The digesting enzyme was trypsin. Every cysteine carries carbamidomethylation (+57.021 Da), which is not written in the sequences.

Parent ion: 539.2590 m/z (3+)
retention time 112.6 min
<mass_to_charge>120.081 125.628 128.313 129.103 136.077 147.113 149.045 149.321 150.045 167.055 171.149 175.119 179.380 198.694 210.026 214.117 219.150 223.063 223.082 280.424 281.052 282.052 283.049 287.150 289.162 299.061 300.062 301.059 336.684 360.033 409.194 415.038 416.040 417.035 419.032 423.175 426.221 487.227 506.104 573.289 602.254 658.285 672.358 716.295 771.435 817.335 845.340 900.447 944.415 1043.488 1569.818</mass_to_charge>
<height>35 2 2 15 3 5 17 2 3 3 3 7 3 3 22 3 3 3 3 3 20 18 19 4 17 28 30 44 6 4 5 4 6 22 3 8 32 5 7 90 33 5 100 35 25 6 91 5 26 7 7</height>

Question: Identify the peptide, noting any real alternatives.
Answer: SRGADDNEVVFHNR
Confidence in the match: 99%
Alternatives: none close

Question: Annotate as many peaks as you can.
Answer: 175.119 -> y_1 +R; 289.162 -> y_2 +N; 426.221 -> y_3 +H; 573.289 -> y_4 +F; 287.150 -> y_4^2+; 672.358 -> y_5 +V; 336.684 -> y_5^2+; 771.435 -> y_6 +V; 487.227 -> b_5; 602.254 -> b_6 +D; 716.295 -> b_7 +N; 845.340 -> b_8 +E; 423.175 -> b_8^2+; 944.415 -> b_9 +V; 1043.488 -> b_10 +V; 409.194 -> y_3-NH3; 120.081 -> imm F

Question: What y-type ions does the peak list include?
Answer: y1, y2, y3, y4, y5 and y6.

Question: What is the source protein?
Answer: Adenylate kinase (adk, A0A439BQM5, Helicobacter pylori), residues 132 to 145.

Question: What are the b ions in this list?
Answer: b5, b6, b7, b8, b9 and b10.